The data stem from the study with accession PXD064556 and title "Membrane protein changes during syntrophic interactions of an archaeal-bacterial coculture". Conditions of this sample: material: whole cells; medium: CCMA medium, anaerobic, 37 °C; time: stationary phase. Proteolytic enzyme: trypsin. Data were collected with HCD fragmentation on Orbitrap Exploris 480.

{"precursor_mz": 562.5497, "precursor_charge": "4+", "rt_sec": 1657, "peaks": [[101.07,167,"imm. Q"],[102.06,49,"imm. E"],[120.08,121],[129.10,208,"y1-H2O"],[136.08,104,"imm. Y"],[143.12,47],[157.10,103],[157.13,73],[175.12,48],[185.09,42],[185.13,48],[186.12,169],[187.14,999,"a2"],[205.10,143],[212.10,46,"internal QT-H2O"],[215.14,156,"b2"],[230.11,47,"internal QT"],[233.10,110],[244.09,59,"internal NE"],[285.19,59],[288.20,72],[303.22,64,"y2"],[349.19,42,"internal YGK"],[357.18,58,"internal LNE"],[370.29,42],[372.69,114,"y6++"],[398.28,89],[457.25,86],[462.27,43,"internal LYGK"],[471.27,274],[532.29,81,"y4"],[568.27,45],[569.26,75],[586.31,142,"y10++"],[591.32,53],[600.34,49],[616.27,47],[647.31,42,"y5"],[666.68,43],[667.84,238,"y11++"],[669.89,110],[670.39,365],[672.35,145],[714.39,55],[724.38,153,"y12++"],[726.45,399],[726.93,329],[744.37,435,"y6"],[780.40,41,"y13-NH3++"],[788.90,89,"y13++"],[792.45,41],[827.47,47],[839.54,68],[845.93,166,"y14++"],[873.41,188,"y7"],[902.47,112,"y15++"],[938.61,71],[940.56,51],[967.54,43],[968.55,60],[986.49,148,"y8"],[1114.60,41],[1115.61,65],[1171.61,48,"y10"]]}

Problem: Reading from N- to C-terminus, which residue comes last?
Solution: Lysine (K)

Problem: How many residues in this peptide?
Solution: Length: 19 residues.

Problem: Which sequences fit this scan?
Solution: TIQTLNELYGKIEPDNDRK 0.99
Apparently also in the isolation window: GKVIPIIDLR (2+, m/z 562.36): 175.12 -> y1; 186.12 -> b2; 285.19 -> b3; 288.20 -> y2; 398.28 -> b4; 726.45 -> y6; 839.54 -> y7; 938.61 -> y8